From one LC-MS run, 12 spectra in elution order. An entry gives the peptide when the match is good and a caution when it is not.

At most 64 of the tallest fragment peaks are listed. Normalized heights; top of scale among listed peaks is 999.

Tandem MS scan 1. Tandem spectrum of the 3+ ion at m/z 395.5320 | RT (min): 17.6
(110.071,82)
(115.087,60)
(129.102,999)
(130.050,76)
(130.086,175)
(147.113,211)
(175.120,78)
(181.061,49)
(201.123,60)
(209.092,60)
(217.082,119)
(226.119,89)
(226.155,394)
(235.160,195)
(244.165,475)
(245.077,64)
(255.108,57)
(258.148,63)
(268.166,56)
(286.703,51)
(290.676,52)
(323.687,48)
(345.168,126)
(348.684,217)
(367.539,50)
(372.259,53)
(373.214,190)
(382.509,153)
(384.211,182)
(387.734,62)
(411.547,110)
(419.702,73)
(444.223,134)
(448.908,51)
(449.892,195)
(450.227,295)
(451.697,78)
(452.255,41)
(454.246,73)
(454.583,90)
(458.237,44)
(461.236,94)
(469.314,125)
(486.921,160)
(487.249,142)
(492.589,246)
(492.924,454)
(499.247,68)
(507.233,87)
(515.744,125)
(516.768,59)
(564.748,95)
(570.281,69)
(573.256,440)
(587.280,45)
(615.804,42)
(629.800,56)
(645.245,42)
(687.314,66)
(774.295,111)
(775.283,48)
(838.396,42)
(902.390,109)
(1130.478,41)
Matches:
#1 RMGPGAT[-18.0106]AGGAEK (low)
Precursor neutral mass: 1183.574 Da
Annotation: 129.102 is y1-18, 147.113 is y1, 130.086 is y1-17, 345.168 is b3, 461.236 is y5, 419.702 is b10(2+), 570.281 is b6, 499.247 is b5, 258.148 is y2-18, 838.396 is b10

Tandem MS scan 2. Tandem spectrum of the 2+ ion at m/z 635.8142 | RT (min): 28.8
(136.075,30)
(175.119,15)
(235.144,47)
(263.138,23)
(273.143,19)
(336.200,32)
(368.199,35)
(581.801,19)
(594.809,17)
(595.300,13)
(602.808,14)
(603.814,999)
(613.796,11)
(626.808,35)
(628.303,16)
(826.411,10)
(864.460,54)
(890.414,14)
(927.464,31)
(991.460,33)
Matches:
#1 VYTGDRTVM[+15.9949]GR (fairly high)
Formula: C52H87N17O18S
Calculated mass: 1269.6136 Da
Explained intensity: 86%
Bonds covered: 3 of 10
Precursor neutral mass: 1269.614 Da
Annotation: 603.814 is p-64(2+), 235.144 is a2, 368.199 is y6(2+), 626.808 is p-18(2+), 991.460 is y9-17, 336.200 is y6-64(2+), 136.075 is Imm-Y, 263.138 is b2, 175.119 is y1, 890.414 is y8-17

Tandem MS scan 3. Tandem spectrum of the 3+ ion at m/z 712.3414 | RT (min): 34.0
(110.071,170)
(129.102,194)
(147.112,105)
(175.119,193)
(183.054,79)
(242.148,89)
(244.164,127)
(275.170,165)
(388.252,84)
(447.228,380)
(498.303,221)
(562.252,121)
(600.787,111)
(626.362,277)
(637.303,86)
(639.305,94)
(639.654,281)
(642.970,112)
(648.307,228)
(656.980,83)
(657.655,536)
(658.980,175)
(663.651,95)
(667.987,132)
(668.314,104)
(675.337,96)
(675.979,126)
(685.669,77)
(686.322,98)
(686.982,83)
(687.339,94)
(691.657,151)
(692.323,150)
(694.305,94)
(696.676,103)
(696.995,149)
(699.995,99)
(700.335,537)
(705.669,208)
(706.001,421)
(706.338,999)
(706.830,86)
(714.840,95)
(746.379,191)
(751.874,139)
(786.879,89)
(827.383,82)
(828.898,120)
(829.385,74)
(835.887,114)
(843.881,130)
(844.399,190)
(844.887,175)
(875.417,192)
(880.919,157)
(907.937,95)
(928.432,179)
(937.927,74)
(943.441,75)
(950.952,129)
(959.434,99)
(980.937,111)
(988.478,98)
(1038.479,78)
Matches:
#1 W[+31.9898]REEQTERLEALDANSR (fairly high)
Formula: C87H139N29O34
Calculated mass: 2134.0039 Da
Explained intensity: 30%
Bonds covered: 8 of 16
Precursor neutral mass: 2134.002 Da
Annotation: 706.338 is p-18(3+), 447.228 is y4, 175.119 is y1, 875.417 is y8, 746.379 is y7, 928.432 is b15-18(2+), 844.887 is b13(2+), 880.919 is y15(2+), 751.874 is y13(2+), 562.252 is y5, 835.887 is b13-18(2+), 980.937 is b16(2+), 686.322 is b10-18(2+), 675.337 is y6

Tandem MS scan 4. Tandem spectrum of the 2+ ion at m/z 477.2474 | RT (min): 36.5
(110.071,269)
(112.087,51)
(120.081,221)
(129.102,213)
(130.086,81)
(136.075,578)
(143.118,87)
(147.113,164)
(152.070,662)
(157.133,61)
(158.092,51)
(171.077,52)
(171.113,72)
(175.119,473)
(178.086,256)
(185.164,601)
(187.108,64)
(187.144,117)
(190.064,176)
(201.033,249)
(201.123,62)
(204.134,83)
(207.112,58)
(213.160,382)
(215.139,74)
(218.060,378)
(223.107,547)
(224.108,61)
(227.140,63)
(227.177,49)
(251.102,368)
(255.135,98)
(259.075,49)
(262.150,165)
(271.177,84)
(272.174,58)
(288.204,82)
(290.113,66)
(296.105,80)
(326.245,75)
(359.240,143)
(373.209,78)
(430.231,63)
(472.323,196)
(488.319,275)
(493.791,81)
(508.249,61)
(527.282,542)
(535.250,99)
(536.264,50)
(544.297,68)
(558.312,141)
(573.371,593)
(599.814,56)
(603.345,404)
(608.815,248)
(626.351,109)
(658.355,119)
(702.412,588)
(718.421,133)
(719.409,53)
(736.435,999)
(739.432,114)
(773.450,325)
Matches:
#1 GC[+57.0215]YTLALR (high)
Formula: C41H68N12O12S
Calculated mass: 952.4800 Da
Explained intensity: 31%
Bonds covered: 6 of 7
Precursor neutral mass: 952.480 Da
Annotation: 736.435 is y6, 573.371 is y5, 136.075 is Imm-Y, 175.119 is y1, 218.060 is b2, 472.323 is y4, 190.064 is a2, 359.240 is y3, 718.421 is y6-18, 271.177 is y2-17, 288.204 is y2, 719.409 is y6-17, 158.092 is y1-17, 112.087 is Imm-R-17

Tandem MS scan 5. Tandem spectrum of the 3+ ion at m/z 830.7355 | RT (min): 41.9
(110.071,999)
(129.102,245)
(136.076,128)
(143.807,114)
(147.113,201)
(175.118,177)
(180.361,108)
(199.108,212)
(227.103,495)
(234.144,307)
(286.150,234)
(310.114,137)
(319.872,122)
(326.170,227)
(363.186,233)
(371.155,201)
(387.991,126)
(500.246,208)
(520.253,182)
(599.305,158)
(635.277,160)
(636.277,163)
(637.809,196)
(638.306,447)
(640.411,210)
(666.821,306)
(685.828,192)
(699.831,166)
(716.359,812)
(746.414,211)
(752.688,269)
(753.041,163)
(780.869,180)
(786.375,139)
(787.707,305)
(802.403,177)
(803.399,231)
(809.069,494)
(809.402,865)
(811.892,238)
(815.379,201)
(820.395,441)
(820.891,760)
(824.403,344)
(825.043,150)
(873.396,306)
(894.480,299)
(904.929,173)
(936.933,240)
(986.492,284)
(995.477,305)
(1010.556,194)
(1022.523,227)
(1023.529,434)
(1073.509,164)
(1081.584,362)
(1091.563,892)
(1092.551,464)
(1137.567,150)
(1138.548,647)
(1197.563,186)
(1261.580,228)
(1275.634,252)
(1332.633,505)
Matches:
#1 ERPTYPELM[+15.9949]QHPFFTVHESK via the M+1 peak (high)
Formula: C113H165N29O33S
Calculated mass: 2488.1845 Da
Explained intensity: 36%
Bonds covered: 10 of 19
Precursor neutral mass: 2489.185 Da (M+1 peak)
Annotation: 110.071 is Imm-H, 1091.563 is y9, 809.402 is p-64(3+) iso1, 809.069 is p-64(3+), 824.403 is p-18(3+), 234.144 is y2, 873.396 is b7, 995.477 is b16(2+), 986.492 is b8, 129.102 is y1-18, 936.933 is b15-18(2+), 286.150 is b2, 363.186 is y3, 1261.580 is b10, 500.246 is y4, 147.113 is y1, 699.831 is b11(2+), 599.305 is y5, 136.076 is Imm-Y

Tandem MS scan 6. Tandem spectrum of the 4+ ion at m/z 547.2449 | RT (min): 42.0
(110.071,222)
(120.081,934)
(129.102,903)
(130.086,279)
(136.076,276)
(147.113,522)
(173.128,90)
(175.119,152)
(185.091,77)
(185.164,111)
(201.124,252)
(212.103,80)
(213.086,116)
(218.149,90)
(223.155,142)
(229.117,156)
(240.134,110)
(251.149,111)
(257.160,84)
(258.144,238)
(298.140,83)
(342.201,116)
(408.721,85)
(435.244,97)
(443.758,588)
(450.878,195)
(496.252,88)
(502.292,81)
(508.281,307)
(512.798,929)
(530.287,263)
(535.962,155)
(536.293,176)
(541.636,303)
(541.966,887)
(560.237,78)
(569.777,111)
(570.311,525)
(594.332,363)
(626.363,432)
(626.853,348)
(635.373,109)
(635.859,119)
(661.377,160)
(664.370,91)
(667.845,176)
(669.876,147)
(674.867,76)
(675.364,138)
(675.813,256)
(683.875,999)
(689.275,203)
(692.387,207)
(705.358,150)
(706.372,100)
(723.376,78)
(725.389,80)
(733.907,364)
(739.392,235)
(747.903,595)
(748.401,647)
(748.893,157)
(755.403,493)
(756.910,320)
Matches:
#1 FPAEDEFPDLSSHNNHMAK (medium)
#2 FPAEDEFPDLSAHNNHM[+15.9949]AK (very low)
Precursor neutral mass: 2184.950 Da
Annotation (top candidate): 120.081 is Imm-F, 129.102 is y1-18, 147.113 is y1, 130.086 is y1-17, 675.813 is y12(2+), 201.124 is y2-17, 110.071 is Imm-H, 689.275 is b6, 450.878 is y12(3+), 569.777 is y10(2+), 218.149 is y2, 560.237 is b5

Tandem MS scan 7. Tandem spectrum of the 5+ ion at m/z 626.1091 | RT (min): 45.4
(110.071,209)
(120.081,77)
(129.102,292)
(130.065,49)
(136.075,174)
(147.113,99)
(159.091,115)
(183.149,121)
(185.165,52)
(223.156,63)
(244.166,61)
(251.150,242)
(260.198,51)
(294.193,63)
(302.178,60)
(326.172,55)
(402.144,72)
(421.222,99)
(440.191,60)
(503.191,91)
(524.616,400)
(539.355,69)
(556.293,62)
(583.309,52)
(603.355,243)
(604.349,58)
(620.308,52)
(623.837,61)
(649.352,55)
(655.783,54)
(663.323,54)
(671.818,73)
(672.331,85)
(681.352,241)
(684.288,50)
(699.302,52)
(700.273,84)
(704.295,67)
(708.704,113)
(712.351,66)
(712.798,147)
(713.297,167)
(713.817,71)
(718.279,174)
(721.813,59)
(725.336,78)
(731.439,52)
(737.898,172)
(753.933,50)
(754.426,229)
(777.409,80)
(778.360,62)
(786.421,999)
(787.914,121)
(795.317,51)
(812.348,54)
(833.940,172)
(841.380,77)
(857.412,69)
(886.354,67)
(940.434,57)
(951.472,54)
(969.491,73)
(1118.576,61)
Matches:
#1 HLC[+47.9847]TNTWVHSTNIPIDKEEEKPVM[+15.9949]LK (fairly high)
#2 HLC[+47.9847]TNTWVHSTNIPIDKEEEKP[+15.9949]VMLK (very low)
Localization is not certain.
Formula: C135H216N36O45S2
Calculated mass: 3125.5162 Da
Explained intensity: 70%
Bonds covered: 15 of 25
Precursor neutral mass: 3125.509 Da
Annotation (top candidate): 786.421 is y13(2+), 524.616 is y13(3+), 129.102 is y1-18, 603.355 is y5, 251.150 is b2, 681.352 is y11(2+), 754.426 is y13-64(2+), 110.071 is Imm-H, 718.279 is b6, 737.898 is y12(2+), 713.297 is b12-17(2+), 712.798 is b12-18(2+), 159.091 is Imm-W, 708.704 is y18(3+), 147.113 is y1, 503.191 is b4, 700.273 is b6-18, 777.409 is y13-18(2+), 402.144 is b3, 539.355 is y5-64, 886.354 is b7-18, 712.351 is int(PIDKEE), 223.156 is a2, 778.360 is b13(2+), 623.837 is y10(2+), 1118.576 is y9, 302.178 is y5(2+), 440.191 is int(HSTN), 721.813 is b12(2+), 326.172 is int(PID), 649.352 is y11-64(2+), 655.783 is b11-18(2+), 731.439 is y6, 583.309 is int(PIDKE), 260.198 is y2

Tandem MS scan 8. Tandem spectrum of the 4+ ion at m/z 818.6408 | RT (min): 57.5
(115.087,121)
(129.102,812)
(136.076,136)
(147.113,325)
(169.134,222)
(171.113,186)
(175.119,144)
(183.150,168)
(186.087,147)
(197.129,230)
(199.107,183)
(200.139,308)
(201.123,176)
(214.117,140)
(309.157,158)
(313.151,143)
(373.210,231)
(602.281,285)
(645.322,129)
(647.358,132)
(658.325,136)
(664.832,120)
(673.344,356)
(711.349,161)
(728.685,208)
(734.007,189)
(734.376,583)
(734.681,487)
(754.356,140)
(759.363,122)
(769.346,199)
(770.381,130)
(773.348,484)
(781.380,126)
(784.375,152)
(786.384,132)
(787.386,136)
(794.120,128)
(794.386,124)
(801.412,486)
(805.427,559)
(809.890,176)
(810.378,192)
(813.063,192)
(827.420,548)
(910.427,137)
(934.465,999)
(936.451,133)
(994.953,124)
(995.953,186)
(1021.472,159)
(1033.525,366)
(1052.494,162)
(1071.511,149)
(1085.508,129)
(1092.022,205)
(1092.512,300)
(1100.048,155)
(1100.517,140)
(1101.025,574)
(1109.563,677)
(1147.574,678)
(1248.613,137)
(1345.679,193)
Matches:
#1 VPM[+15.9949]NTVDLGQPIEEW[+31.9898]RDLQGGEKEEPEK (very low)
Precursor neutral mass: 3270.534 Da
Annotation: 129.102 is y1-18, 1101.025 is y18(2+), 773.348 is b7, 147.113 is y1, 1092.512 is y18-17(2+), 373.210 is y3, 197.129 is b2, 169.134 is a2, 1092.022 is y18-18(2+), 995.953 is y16(2+), 1052.494 is y17(2+), 1071.511 is b10, 658.325 is b6

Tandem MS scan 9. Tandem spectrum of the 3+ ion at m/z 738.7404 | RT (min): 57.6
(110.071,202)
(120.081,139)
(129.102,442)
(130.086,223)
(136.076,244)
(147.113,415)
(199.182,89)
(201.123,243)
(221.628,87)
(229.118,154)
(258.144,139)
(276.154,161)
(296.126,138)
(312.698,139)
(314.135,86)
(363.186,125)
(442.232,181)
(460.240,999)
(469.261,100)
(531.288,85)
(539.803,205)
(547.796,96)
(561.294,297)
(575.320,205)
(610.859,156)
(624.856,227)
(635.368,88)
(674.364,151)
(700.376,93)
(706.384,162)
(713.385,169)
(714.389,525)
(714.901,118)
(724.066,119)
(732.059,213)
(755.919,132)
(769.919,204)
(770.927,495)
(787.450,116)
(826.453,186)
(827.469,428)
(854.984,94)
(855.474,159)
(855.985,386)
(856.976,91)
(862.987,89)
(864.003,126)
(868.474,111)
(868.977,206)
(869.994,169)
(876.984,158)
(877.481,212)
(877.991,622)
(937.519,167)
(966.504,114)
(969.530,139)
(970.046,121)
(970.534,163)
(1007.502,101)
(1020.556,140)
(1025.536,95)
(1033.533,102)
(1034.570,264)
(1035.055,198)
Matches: no peptide assigned
Precursor neutral mass: 2213.199 Da

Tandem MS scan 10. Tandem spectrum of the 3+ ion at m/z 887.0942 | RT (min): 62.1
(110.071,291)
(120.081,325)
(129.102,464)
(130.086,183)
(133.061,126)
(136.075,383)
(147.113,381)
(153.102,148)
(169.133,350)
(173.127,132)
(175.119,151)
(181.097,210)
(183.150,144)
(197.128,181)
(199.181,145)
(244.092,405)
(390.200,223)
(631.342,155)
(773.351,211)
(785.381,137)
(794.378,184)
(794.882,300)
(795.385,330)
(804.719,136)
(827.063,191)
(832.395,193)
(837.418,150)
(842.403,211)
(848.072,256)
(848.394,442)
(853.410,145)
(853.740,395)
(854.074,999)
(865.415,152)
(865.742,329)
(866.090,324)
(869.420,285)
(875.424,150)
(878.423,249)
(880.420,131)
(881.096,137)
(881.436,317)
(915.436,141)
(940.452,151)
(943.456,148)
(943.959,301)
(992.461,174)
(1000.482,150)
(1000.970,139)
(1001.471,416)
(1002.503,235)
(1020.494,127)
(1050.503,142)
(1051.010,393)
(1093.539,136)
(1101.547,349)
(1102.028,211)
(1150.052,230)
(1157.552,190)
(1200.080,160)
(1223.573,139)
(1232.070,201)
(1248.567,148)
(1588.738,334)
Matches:
#1 VPM[+15.9949]NTVDLGQPIEEW[+31.9898]RDLQGGEK (very low)
Precursor neutral mass: 2658.261 Da
Annotation: 854.074 is y22(3+), 129.102 is y1-18, 1001.471 is y17(2+), 244.092 is int(GGE), 1051.010 is y18(2+), 147.113 is y1, 169.133 is a2, 1101.547 is y19(2+), 1588.738 is y13, 795.385 is y13(2+) iso1, 881.436 is p-17(3+), 943.959 is y16(2+), 794.882 is y13(2+), 869.420 is b8-17, 878.423 is y15-18(2+), 1150.052 is y20-17(2+), 390.200 is y4, 773.351 is b7, 1232.070 is y21(2+), 130.086 is y1-17, 197.128 is b2, 992.461 is y17-18(2+), 1200.080 is y21-64(2+), 631.342 is y6, 943.456 is b9, 1248.567 is b22-17(2+), 1223.573 is y21-17(2+), 881.096 is p-18(3+)

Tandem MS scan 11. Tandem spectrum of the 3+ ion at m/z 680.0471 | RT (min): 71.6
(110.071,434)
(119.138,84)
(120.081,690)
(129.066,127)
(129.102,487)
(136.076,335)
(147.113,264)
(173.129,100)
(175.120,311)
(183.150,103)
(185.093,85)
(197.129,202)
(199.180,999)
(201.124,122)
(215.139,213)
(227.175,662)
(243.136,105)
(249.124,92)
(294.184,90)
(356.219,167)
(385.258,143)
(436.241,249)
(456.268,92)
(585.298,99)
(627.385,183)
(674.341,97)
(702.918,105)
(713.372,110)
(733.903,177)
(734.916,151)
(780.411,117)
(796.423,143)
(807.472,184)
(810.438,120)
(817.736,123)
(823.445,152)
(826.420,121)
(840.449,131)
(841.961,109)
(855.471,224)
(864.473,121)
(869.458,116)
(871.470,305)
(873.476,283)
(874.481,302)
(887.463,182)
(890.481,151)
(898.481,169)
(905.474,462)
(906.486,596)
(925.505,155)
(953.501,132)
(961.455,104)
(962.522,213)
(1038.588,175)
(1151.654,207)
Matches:
#1 LLEVDNRVVLPM[+31.9898]ELPIR (fairly high)
Formula: C90H156N24O27S
Calculated mass: 2037.1292 Da
Explained intensity: 33%
Bonds covered: 9 of 16
Precursor neutral mass: 2037.119 Da
Annotation: 199.180 is a2, 227.175 is b2, 906.486 is y15(2+), 175.120 is y1, 627.385 is y5, 887.463 is y7, 1038.588 is b9, 356.219 is b3, 823.445 is b7-17, 734.916 is y12(2+), 385.258 is y3, 840.449 is b7, 869.458 is y7-18, 841.961 is y14(2+)

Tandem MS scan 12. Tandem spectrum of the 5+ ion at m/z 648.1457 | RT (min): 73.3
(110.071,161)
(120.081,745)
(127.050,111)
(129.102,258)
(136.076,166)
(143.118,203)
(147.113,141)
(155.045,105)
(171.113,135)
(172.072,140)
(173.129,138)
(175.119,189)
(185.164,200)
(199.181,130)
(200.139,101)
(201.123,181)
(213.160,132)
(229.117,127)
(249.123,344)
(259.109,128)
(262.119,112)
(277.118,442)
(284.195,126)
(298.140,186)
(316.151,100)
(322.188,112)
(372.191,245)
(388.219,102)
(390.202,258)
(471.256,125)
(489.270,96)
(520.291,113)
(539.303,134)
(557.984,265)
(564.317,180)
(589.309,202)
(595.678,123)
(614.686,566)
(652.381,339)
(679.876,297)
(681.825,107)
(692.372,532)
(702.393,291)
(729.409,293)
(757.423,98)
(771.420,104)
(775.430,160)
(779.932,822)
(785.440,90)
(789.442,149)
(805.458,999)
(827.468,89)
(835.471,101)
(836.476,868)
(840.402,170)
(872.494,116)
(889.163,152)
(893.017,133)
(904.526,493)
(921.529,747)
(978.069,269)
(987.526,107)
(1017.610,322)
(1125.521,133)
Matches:
#1 GNSEGFFNIDSLLGIITVAQRLDHVHLNR via the M+1 peak (fairly high)
Formula: C143H227N43O43
Calculated mass: 3234.6898 Da
Explained intensity: 53%
Bonds covered: 12 of 28
Precursor neutral mass: 3235.692 Da (M+1 peak)
Annotation: 836.476 is y14(2+), 779.932 is y13(2+), 921.529 is y16(2+), 120.081 is Imm-F, 614.686 is y16(3+), 652.381 is y17(3+), 679.876 is y11(2+), 729.409 is y12(2+), 978.069 is y17(2+), 557.984 is y14(3+), 143.118 is int(LG-28), 175.119 is y1, 298.140 is int(IDS-18), 201.123 is int(SL), 110.071 is Imm-H, 775.430 is y6, 172.072 is b2, 173.129 is int(SL-28), 171.113 is int(LG), 539.303 is y4, 893.017 is y15(2+), 229.117 is int(ID), 284.195 is int(LLG), 595.678 is y15(3+), 520.291 is y13(3+), 262.119 is int(FN), 155.045 is b2-17, 771.420 is y13-17(2+), 388.219 is y6(2+), 316.151 is int(IDS), 757.423 is y20(3+), 827.468 is y14-18(2+)

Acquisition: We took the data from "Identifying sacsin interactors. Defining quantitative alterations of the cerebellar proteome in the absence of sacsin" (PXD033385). The study covers Homo sapiens and Mus musculus. The study asks what sacsin, the protein lost in the neurodegenerative ataxia ARSACS, does in neurons. Endogenous sacsin was immunoprecipitated from SH-SY5Y cells differentiated into neurons, with SACS knockout cells as the negative control, to find its interactors. Label-free proteomics compared cerebella of 5-month-old Sacs knockout and wild-type mice (3 each, each injected twice). Sample details: strain: C57BL/6; material: cerebellum; genotype: Sacs knockout; extract: whole tissue lysate (8 M urea); method: Orbitrap Exploris 480. The digest was prepared with trypsin. Spectra were acquired by HCD fragmentation.